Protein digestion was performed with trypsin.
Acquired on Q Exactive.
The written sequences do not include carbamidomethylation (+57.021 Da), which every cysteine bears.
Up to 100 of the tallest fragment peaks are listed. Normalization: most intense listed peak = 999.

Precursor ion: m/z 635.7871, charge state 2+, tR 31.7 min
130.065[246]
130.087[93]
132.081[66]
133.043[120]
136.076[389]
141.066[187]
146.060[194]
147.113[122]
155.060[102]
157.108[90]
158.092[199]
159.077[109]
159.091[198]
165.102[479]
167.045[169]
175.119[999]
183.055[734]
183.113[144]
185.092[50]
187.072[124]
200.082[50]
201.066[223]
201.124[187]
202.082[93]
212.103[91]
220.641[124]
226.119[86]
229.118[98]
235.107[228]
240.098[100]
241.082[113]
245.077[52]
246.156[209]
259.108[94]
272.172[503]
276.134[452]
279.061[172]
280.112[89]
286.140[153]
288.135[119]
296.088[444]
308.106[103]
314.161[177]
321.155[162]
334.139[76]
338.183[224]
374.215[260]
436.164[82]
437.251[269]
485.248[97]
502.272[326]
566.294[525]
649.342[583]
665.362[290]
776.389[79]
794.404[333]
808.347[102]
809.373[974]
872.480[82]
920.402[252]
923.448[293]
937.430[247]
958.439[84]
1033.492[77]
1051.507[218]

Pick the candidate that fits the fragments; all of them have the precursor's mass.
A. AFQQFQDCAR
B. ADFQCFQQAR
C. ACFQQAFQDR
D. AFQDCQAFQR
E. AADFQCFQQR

B - ADFQCFQQAR.

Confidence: 99%
What each peak is:
* 175.119 = y1
* 246.156 = y2
* 374.215 = y3
* 502.272 = y4
* 649.342 = y5
* 809.373 = y6
* 937.430 = y7
* 187.072 = b2
* 334.139 = b3
* 157.108 = y1-H2O
* 158.092 = y1-NH3
* 485.248 = y4-NH3
* 920.402 = y7-NH3
* 159.077 = a2
* 436.164 = internal-FQC
* 133.043 = Imm-C(cam)